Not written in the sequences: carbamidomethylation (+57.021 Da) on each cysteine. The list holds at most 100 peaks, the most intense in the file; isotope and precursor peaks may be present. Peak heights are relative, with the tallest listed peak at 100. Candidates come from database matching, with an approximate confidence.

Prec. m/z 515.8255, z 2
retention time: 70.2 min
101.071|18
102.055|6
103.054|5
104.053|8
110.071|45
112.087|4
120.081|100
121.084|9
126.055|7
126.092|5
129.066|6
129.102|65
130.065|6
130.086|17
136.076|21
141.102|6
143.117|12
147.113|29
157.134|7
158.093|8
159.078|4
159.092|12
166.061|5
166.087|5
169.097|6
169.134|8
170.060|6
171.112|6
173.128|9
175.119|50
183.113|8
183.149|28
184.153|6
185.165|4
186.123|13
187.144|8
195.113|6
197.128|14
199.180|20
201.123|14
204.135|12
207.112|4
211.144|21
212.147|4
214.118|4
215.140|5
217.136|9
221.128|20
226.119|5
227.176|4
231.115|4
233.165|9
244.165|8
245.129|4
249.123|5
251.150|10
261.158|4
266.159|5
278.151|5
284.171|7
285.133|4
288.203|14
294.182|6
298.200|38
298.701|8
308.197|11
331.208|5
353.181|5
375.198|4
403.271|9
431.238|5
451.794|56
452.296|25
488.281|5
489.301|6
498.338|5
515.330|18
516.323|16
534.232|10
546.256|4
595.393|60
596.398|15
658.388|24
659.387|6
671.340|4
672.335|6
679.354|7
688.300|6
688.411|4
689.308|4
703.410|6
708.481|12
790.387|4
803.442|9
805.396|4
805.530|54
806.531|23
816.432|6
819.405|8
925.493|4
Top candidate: GAPPLPPILR, 99%
Chemical formula: C49H83N13O11 | Monoisotopic mass: 1029.6335 Da | Error: +2.9 ppm | Bonds covered: 7 of 9 | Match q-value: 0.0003 | Order not fixed by the main ion series: G1-A2, P7-I8
Fragment ions: 595.393 is y5, 451.794 is y8(2+), 805.530 is y7, 175.119 is y1, 298.200 is y5(2+), 452.296 is y8(2+) M+1, 806.531 is y7 M+1, 101.071 is a2, 596.398 is y5 M+1, 288.203 is y2, 708.481 is y6, 308.197 is internal-PPL, 403.271 is y7(2+), 298.701 is y5(2+) M+1, 158.093 is y1-NH3, 129.066 is b2, 498.338 is y4, 226.119 is b3, 112.087 is imm R-NH3

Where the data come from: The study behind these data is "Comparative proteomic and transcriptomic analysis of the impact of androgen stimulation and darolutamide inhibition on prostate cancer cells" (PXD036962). The sample comes from Homo sapiens. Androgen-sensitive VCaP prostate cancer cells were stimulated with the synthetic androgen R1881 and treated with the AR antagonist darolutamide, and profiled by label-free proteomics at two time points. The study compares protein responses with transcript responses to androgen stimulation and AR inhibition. Experimental condition: strain: VCaP; material: prostate cancer cell line. Digestion of the proteins employed trypsin. Which instrument and fragmentation? Q Exactive Plus and HCD.